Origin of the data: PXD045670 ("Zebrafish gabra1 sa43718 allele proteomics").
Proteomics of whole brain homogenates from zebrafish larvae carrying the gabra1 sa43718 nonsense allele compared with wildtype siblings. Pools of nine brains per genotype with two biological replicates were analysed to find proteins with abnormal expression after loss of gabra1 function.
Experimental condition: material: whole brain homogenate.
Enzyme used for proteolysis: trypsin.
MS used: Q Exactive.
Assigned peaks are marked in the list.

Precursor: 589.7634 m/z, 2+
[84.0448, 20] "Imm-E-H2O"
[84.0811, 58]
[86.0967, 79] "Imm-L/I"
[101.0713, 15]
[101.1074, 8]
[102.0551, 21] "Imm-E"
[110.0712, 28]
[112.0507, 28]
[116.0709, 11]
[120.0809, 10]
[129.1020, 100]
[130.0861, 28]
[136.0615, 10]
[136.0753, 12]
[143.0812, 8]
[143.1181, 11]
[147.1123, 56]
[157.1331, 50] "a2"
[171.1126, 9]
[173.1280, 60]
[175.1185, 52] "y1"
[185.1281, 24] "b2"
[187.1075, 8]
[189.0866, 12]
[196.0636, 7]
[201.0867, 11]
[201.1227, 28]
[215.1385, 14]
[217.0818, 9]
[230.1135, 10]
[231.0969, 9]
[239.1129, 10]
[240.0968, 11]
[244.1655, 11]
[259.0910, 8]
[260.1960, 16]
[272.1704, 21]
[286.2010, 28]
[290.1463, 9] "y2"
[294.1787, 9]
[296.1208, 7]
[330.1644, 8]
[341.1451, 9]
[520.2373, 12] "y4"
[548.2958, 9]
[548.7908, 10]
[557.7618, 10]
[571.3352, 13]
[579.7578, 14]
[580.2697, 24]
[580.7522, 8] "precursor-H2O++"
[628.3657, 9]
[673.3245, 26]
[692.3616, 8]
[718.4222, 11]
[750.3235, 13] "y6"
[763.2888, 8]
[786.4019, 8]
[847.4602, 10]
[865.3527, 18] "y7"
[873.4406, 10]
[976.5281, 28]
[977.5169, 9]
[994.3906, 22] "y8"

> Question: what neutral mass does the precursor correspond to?
Using (m/z − 1.00728) × 2, the mass is 1177.512 Da.

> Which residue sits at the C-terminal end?
Arginine (R).

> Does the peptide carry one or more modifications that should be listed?
No.

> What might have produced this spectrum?
ALEDTETEDR
Estimated confidence: confident